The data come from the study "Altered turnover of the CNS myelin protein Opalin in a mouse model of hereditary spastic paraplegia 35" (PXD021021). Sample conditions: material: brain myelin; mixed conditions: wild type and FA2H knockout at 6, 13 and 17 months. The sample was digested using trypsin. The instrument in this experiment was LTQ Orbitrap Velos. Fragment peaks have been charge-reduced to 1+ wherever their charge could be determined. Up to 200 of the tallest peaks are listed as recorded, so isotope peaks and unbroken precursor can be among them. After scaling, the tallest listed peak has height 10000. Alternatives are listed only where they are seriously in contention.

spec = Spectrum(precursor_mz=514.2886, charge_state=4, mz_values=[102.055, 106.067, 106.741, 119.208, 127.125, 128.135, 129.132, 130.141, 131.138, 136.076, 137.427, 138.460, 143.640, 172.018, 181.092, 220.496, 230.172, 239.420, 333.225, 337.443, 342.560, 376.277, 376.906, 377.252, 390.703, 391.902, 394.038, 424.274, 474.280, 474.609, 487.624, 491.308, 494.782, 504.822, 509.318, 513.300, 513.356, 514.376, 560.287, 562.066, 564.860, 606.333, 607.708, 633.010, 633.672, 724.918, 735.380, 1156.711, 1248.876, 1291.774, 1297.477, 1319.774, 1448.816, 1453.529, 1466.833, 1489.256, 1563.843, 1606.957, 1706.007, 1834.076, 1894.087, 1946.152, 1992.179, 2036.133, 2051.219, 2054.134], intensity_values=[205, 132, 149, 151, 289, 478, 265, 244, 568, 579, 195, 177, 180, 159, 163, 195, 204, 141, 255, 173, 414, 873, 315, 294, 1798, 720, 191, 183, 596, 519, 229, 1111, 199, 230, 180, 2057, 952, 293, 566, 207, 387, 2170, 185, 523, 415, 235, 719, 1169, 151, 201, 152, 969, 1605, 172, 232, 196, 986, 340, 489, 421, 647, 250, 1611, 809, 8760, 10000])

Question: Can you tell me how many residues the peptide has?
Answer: It contains 11 residues.

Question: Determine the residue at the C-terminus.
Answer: Lysine (K)

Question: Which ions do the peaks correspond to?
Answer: y1 at 376.28, y2 at 491.31, y3 at 606.33, y4 at 735.38, b5³⁺ at 342.56, b6 at 1156.71, b7 at 1319.77, b8 at 1448.82, b8²⁺ at 724.92, b9 at 1563.84, b10³⁺ at 560.29, y2-NH3 at 474.28, b5-NH3²⁺ at 504.82, a7 at 1291.77, prec at 2054.13, E immonium at 102.06, Y immonium at 136.08, whole tag at 230.17, tag reporter at 127.13, tag reporter at 128.14, tag reporter at 129.13, tag reporter at 130.14, tag reporter at 131.14

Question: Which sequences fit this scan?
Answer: {"(tmt)-RK(tmt)NPAMYEN(deam)DK(tmt)": 0.99}

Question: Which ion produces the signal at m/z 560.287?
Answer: m/z 560.287: b10³⁺, the first 10 residues (RKNPAMYEND), charge 3+.

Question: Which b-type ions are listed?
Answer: b5, b6, b7, b8, b9 and b10.

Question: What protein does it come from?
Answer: Cytochrome b-c1 complex subunit 8 (Uqcrq, Q9CQ69), residues 72 to 82.